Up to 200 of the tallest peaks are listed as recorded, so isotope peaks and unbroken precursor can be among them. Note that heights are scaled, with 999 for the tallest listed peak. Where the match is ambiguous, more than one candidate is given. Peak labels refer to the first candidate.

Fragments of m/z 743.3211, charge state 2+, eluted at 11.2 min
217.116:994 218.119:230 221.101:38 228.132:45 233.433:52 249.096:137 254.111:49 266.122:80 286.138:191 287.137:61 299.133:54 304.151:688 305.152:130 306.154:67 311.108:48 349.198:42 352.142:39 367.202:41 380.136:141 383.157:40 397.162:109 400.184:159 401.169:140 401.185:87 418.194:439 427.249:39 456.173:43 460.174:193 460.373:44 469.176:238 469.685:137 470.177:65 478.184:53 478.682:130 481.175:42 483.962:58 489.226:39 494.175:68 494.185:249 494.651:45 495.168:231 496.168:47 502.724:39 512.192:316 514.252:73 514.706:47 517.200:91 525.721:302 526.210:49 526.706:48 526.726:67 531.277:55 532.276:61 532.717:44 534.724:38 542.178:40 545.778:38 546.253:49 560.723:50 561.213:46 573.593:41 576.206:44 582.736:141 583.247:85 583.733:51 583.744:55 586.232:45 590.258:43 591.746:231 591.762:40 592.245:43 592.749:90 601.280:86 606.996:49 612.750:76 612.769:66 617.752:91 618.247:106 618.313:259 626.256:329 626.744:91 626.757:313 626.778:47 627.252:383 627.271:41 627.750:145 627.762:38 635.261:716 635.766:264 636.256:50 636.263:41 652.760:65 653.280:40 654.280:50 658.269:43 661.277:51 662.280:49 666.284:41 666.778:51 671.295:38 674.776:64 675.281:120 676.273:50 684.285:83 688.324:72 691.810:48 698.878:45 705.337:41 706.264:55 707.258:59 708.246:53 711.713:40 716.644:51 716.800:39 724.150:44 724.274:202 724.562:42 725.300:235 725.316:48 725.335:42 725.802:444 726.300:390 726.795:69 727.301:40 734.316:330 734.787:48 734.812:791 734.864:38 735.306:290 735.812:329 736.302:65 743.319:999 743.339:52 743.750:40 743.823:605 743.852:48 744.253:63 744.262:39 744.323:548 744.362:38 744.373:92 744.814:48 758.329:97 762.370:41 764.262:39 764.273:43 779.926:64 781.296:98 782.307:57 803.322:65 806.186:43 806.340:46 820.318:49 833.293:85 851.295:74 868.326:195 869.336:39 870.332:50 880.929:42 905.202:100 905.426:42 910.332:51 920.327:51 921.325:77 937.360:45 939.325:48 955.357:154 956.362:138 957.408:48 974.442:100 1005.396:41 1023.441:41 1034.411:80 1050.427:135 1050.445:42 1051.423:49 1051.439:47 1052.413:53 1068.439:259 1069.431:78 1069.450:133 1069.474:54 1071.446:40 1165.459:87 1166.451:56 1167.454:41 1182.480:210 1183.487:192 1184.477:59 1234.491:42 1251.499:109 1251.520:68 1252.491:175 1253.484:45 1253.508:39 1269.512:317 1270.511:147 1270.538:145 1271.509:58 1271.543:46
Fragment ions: y2 (217.116) | y3 (304.151) | y4 (418.194) | y5 (531.277) | y6 (618.313) | y7 (705.337) | y8 (762.370) | y10 (974.442) | b2 (266.122) | b3 (397.162) | b4 (512.192) | b6 (724.274) | b7 (781.296) | b8 (868.326) | b9 (955.357) | b9++ (478.184) | b10 (1068.439) | b10++ (534.724) | b11 (1182.480) | b11++ (591.746) | b12 (1269.512) | b12++ (635.261) | y3-H2O (286.138) | y4-H2O (400.184) | y4-NH3 (401.169) | y5-NH3 (514.252) | y6-NH3 (601.280) | y7-NH3 (688.324) | y10-NH3 (957.408) | y11-H2O (1071.446) | b2-NH3 (249.096) | b3-NH3 (380.136) | b4-H2O (494.185) | b4-NH3 (495.168) | b6-H2O (706.264) | b6-NH3 (707.258) | b7-NH3 (764.262) | b8-NH3 (851.295) | b9-H2O (937.360) | b9-H2O++ (469.176) | b10-H2O (1050.427) | b10-H2O++ (525.721) | b10-NH3++ (526.210) | b11-NH3 (1165.459) | b11-H2O++ (582.736) | b12-H2O (1251.499) | b12-NH3 (1252.491) | b12-H2O++ (626.256) | b12-NH3++ (626.744) | b13-H2O++ (674.776) | b13-NH3++ (675.281) | p-H2O++ (734.316) | p-NH3++ (734.812) | p++ (743.319) | int. IN (228.132) | int. NSP (299.133) | y2 isotope (218.119) | y3 isotope (305.152) | y4-H2O isotope (401.185) | b4-NH3 isotope (496.168) | b11++ isotope (592.245) | b12-H2O++ isotope (626.757) | b12++ isotope (635.766) | b12++ 2nd isotope (636.263) | p++ isotope (743.823) | b8 isotope (869.336) | b9 isotope (956.362) | b10-H2O isotope (1051.423) | b10-H2O isotope (1051.439) | b10 isotope (1069.450) | b11 isotope (1183.487) | b12-NH3 isotope (1253.484) | b12 isotope (1270.511) | b12 2nd isotope (1271.509)
Candidate: QHMDPDGSSINSPT
Confidence: 99%
Formula: C59H92N18O25S; Theoretical neutral mass: 1484.6202 Da; Matched intensity: 60%; Bonds covered: 10 of 13; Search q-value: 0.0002; Protein match: Ribonuclease pancreatic (Rnase1, P00683)

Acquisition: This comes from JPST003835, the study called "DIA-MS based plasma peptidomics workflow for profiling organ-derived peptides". The sample was sourced from Mus musculus. Experimental condition: material: pancreas; extract: endogenous peptide extract. Data were acquired on peptides that had not been treated with a protease. Acquisition was done on timsTOF HT.